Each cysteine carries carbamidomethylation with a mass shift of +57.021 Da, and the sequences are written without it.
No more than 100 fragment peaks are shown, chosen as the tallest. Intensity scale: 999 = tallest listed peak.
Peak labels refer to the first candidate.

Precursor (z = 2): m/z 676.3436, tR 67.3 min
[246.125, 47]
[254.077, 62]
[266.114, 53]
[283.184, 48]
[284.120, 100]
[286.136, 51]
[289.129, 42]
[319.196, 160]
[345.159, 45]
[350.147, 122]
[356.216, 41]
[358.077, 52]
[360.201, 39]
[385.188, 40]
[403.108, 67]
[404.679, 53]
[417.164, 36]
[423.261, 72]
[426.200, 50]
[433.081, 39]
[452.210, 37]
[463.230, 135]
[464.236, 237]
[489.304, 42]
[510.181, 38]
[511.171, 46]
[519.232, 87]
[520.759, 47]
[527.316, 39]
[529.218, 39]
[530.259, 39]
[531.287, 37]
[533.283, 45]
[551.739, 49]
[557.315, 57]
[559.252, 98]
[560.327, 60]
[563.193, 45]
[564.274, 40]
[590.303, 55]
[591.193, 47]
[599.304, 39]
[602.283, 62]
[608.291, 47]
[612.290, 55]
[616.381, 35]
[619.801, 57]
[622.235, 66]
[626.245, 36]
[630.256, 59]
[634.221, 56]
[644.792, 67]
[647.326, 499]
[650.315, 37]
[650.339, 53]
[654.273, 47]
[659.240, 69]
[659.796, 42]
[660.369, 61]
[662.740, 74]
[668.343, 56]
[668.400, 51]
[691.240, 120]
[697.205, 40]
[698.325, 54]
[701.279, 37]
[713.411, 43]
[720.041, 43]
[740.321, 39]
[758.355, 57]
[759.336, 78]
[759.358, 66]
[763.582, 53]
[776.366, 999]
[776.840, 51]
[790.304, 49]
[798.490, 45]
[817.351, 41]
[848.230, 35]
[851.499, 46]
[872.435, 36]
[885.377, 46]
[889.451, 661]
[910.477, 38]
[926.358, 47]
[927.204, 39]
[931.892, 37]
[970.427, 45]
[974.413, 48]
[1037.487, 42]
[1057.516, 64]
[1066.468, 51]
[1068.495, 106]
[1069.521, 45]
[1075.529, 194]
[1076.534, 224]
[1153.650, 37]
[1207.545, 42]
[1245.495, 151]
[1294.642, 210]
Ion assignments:
y2-NH3	289.129
b3	463.230
y4	533.283
y5	590.303
y10++	619.801
y6	647.326
y7-H2O	758.355
y7-NH3	759.336
y7	776.366
y8	889.451
y9-H2O	1057.516
y9	1075.529
y9 iso1	1076.534
Plausible peptides:
1. LYWLEGGQVMR | 0.99
Theoretical neutral mass: 1350.6754 Da | Matched intensity: 38% | Bonds covered: 7 of 10 | Observed mass: 1350.673 Da

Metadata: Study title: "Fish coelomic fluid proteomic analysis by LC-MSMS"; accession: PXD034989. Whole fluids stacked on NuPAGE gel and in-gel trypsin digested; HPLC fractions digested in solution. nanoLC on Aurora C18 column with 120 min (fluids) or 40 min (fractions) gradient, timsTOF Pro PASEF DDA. Protein cleavage by trypsin. The instrument was timsTOF Pro.